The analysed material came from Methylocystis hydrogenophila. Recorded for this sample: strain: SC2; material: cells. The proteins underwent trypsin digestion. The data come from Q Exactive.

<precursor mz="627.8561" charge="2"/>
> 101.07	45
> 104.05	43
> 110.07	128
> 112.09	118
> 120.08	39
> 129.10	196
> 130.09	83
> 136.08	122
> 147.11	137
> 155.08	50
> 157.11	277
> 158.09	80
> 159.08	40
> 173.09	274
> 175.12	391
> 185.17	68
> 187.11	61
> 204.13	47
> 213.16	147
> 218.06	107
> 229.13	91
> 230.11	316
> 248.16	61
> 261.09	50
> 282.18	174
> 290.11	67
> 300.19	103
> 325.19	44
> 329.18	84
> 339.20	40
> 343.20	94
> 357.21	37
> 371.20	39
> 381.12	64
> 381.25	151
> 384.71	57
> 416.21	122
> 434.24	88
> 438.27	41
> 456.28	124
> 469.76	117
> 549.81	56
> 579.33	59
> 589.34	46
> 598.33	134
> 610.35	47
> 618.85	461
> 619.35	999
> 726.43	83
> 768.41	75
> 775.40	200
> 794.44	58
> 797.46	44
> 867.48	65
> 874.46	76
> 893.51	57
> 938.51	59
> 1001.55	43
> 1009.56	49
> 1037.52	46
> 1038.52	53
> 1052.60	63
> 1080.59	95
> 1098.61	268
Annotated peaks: precursor-17(2+) = 619.35; precursor-18(2+) = 618.85; y1 = 175.12; y1-18 = 157.11; y12 = 1098.61; Imm-R-17 = 112.09; b10(2+) = 469.76; b12 = 1080.59; y2-17 = 229.13; b9(2+) = 434.24; y8 = 726.43; y1-17 = 158.09; b8 = 768.41; b9 = 867.48; a12 = 1052.60; b10 = 938.51; b8(2+) = 384.71; y12(2+) = 549.81; internal PG = 155.08; b11 = 1009.56; y9 = 797.46; y11 = 1001.55; internal PAAV = 339.20; y4-17 = 371.20; Imm-F = 120.08
Likeliest peptide: RPGFAPAAVAAAR (almost certain)
Theoretical neutral mass: 1253.6993 Da
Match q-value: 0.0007
Observed mass: 1253.698 Da
Residues the ladder does not order: G3-F4, P6-A8